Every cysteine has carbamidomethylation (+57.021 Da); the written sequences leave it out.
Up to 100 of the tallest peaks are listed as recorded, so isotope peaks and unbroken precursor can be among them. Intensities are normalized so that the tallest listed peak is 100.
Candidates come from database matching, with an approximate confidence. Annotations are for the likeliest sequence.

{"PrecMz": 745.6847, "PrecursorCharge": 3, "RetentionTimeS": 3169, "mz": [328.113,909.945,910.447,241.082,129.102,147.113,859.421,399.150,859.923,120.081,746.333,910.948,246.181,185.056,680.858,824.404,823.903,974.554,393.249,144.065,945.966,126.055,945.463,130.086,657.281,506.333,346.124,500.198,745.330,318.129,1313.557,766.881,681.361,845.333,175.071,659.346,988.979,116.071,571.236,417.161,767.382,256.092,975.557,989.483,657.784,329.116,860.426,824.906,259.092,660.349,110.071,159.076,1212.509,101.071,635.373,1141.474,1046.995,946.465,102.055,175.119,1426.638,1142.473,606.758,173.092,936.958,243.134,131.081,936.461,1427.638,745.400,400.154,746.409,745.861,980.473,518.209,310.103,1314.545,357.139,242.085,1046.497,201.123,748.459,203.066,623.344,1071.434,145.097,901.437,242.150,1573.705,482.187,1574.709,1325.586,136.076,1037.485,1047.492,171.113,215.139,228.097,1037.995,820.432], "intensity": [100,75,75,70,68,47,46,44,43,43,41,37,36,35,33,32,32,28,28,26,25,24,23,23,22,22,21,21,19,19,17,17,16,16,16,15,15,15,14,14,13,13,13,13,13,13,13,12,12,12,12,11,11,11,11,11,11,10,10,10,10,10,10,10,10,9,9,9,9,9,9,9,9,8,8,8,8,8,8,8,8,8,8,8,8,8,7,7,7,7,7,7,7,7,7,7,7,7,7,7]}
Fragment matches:
b3-18: 328.113
y16^2+: 909.945
y16^2+ isotope: 910.447
b2-18: 241.082
y1-18: 129.102
y1: 147.113
y15^2+: 859.421
b4-18: 399.150
y15^2+ isotope: 859.923
immonium F: 120.081
y16^2+ 2nd isotope: 910.948
y2: 246.181
internal-DS-18: 185.056
y11^2+: 680.858
y14^2+ isotope: 824.404
y14^2+: 823.903
y8: 974.554
y3: 393.249
b1: 144.065
y17^2+ isotope: 945.966
y17^2+: 945.463
y1-17: 130.086
y4: 506.333
b3: 346.124
b5-18: 500.198
a3: 318.129
y13^2+: 766.881
y11^2+ isotope: 681.361
internal-DS-28: 175.071
y18^2+: 988.979
a1: 116.071
b6-18: 571.236
b4: 417.161
y13^2+ isotope: 767.382
y8 isotope: 975.557
y18^2+ isotope: 989.483
b3-18 isotope: 329.116
y15^2+ 2nd isotope: 860.426
y14^2+ 2nd isotope: 824.906
b2: 259.092
internal-SA: 159.076
y5: 635.373
y19^2+ isotope: 1046.995
y17^2+ 2nd isotope: 946.465
immonium E: 102.055
internal-AT: 173.092
y17-18^2+ isotope: 936.958
internal-EI: 243.134
internal-SA-28: 131.081
y17-18^2+: 936.461
b4-18 isotope: 400.154
y18-17^2+: 980.473
b5: 518.209
b2-18 isotope: 242.085
y19^2+: 1046.497
y6: 748.459
internal-DS: 203.066
y10^2+: 623.344
internal-AT-28: 145.097
y16-17^2+: 901.437
y19-18^2+: 1037.485
y19^2+ 2nd isotope: 1047.492
internal-EI-28: 215.139
y19-18^2+ isotope: 1037.995
Ranked matches:
1. [Acetyl]-TDSATANGDDRDPEIELFVK, 99%
Modifications: acetylation on the N-terminus
Elemental formula: C94H147N25O38
Mass error: -0.7 ppm
Share of listed intensity explained: 78%
Bond coverage: 16 of 19
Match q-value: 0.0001
Taxon: Homo sapiens
Neutral mass: 2234.032 Da

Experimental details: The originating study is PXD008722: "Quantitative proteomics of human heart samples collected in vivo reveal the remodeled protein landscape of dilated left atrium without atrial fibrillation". Sample species: Homo sapiens. Conditions of this sample: material: right atrium biopsy; clinical group: mitral valve regurgitation; fraction: 3. The digestion used trypsin. The instrument in this experiment was Q Exactive; ions were fragmented by HCD.